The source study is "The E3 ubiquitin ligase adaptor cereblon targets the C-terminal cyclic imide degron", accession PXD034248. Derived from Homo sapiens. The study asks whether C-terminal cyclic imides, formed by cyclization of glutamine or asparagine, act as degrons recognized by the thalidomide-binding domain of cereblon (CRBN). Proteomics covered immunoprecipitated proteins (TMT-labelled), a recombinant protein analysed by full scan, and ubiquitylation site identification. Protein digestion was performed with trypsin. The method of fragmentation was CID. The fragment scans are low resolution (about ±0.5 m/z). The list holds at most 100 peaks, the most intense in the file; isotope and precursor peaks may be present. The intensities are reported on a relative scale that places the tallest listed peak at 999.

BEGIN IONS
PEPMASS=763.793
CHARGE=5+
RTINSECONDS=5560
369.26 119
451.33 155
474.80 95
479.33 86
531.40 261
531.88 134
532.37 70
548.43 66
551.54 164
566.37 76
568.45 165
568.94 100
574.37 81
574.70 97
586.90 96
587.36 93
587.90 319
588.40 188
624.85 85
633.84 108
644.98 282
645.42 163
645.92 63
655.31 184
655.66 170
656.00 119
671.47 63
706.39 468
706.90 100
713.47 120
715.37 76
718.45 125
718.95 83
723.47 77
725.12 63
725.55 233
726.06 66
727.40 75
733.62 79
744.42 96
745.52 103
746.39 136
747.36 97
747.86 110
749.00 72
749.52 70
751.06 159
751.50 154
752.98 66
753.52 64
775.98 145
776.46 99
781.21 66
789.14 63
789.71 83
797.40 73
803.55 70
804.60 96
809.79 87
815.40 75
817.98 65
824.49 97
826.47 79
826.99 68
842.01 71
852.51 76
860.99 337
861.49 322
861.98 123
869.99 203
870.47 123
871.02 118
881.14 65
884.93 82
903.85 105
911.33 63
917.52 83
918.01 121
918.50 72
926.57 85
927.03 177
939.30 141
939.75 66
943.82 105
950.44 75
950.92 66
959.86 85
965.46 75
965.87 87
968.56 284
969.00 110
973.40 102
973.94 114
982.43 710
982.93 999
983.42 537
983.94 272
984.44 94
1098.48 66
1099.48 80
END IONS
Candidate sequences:
  (tmtpro)-K(tmtpro)PNIINFDTSLPTSHTYLGADM(ox)EEFHGR | fairly confident
Monoisotopic mass: 3813.9282 Da
Intensity explained: 18%
Cleavages seen: 9 of 27
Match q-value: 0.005
From protein: Protein cereblon (CRBN, Q96SW2)
Residues whose order the peaks leave open: K1-N3, N6-F7, T9-S10, P12-E23, E24-F25, H26-R28
Assigned peaks: 369.26 (y3), 474.80 (b3++), 531.40 (b4++), 587.90 (b5++), 645.42 (y5), 718.45 (b7++), 775.98 (b8++), 869.99 (b10++), 926.57 (b11++), 982.93 (y17++)